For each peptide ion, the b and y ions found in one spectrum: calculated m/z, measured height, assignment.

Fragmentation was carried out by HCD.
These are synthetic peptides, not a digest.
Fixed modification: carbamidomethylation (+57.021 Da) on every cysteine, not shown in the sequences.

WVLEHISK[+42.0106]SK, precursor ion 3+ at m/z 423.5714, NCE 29
491.282(1000)(y4) 541.814(900)(y9^2) 371.216(870)(y6^2) 492.280(830)(y8^2) 604.366(590)(y5)
741.425(360)(y6) 435.738(330)(y7^2) 870.468(250)(y7) 234.145(200)(y2) 147.113(170)(y1)
404.250(160)(y3) 286.155(60)(b2)

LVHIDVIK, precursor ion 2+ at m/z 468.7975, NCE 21
362.721(1000)(y6^2) 724.435(380)(y6) 412.255(160)(y7^2) 587.376(140)(y5) 213.160(110)(b2)
147.113(90)(y1) 350.219(90)(b3) 578.330(80)(b5) 677.398(80)(b6) 790.482(80)(b7)
359.265(40)(y3) 474.292(40)(y4) 260.197(20)(y2) 463.303(20)(b4) 823.504(20)(y7)

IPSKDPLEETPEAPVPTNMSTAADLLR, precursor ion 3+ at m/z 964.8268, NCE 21
645.330(1000)(y12^2) 802.414(818)(b15^2) 1289.652(727)(y12) 704.354(455)(b13^2) 743.390(455)(y14^2)
891.956(273)(y17^2) 1407.700(273)(b13) 846.468(182)(y8) 1110.568(182)(b10) 1485.773(182)(y14)
1603.821(182)(b15) 752.880(91)(b14^2)

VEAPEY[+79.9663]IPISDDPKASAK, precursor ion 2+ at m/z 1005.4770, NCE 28
1128.589(1000)(y11) 855.903(610)(y15^2) 601.367(430)(y6) 891.422(270)(y16^2) 882.365(250)(b7)
918.453(180)(y9) 769.280(140)(b6) 1241.674(100)(y12) 716.394(80)(y7) 229.118(60)(b2)
1092.501(50)(b9) 300.155(40)(b3) 376.219(40)(y4) 1484.703(40)(y13) 831.421(30)(y8)
305.182(20)(y3) 1031.537(20)(y10) 1409.587(20)(b12) 1710.799(20)(y15) 742.855(10)(y13^2)

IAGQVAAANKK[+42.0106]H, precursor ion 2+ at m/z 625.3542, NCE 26
781.432(1000)(y7) 533.294(690)(y10^2) 880.500(490)(y8) 156.077(480)(y1) 710.394(430)(y6)
568.812(370)(y11^2) 1094.632(370)(b11) 370.208(310)(b4) 639.357(260)(y5) 469.277(210)(b5)
185.128(170)(b2) 568.320(150)(y4) 540.314(90)(b6) 1065.580(80)(y10) 326.182(70)(y2)
504.783(70)(y9^2) 454.277(60)(y3) 440.754(40)(y8^2)

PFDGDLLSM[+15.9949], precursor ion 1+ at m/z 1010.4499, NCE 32
532.204(1000)(b5) 645.288(480)(b6) 360.155(380)(b3) 253.085(200)(y2) 245.128(160)(b2)
417.177(140)(b4) 166.053(110)(y1) 758.372(100)(b7) 366.169(90)(y3) 845.404(80)(b8)

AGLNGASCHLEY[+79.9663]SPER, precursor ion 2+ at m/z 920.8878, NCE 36
973.403(1000)(y7) 860.319(810)(y6) 1110.462(760)(y8) 175.119(670)(y1) 731.276(560)(y5)
401.214(480)(y3) 488.246(460)(y4) 1357.524(440)(y10) 555.734(340)(y8^2) 743.295(330)(y12^2)
868.373(210)(b9) 679.266(130)(y10^2) 800.317(110)(y13^2) 242.150(100)(b3) 635.750(90)(y9^2)
714.784(80)(y11^2) 885.369(80)(y15^2) 1270.492(80)(y9)

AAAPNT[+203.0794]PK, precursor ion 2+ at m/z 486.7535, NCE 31
143.081(1000)(b2) 759.388(370)(y5) 147.113(290)(y1) 214.119(270)(b3) 244.166(250)(y2)
380.198(180)(y5^2) 830.425(50)(y6)